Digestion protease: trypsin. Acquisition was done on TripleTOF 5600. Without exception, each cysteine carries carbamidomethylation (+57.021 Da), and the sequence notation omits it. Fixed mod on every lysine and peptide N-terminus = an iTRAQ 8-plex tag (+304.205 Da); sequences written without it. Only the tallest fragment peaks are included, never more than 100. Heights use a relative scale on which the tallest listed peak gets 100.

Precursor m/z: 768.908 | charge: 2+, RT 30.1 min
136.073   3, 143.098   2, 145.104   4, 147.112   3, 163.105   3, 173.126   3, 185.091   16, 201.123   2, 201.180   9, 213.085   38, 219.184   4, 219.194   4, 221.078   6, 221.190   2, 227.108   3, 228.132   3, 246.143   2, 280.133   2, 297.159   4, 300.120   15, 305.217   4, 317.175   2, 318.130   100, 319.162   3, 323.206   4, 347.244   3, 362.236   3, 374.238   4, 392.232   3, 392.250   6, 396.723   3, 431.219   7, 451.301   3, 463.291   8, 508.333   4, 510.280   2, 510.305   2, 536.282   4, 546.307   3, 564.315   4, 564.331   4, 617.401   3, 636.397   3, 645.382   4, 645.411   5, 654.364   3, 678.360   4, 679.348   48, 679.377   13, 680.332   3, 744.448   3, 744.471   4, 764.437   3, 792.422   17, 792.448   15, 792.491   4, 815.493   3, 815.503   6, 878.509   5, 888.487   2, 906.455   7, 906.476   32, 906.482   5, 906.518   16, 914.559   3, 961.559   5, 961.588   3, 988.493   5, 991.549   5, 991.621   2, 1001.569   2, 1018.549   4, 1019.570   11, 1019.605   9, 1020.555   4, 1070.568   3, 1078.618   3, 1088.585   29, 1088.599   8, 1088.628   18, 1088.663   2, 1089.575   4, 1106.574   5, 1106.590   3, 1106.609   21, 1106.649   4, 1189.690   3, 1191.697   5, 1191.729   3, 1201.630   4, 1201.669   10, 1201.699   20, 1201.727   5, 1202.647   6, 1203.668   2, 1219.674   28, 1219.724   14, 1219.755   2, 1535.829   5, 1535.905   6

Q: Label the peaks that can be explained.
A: 201.12 [internal-IS]; 221.08 [y2]; 300.12 [y3-H2O]; 318.13 [y3]; 392.25 [b1]; 431.22 [y4]; 463.29 [b2]; 564.33 [b3]; 679.35 [b4]; 792.45 [b5]; 888.49 [b6-H2O]; 906.48 [b6]; 1001.57 [b7-H2O]; 1019.57 [b7]; 1088.59 [b8-H2O]; 1089.58 [b8-NH3]; 1106.61 [b8]; 1191.70 [a9]; 1201.67 [b9-H2O]; 1202.65 [b9-NH3]; 1219.67 [b9]

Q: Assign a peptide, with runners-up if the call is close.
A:
1. SATDINISLPDS, secure, 99%

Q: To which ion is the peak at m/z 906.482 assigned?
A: The ion b6 accounts for m/z 906.482: the first 6 residues (SATDIN), charge 1+.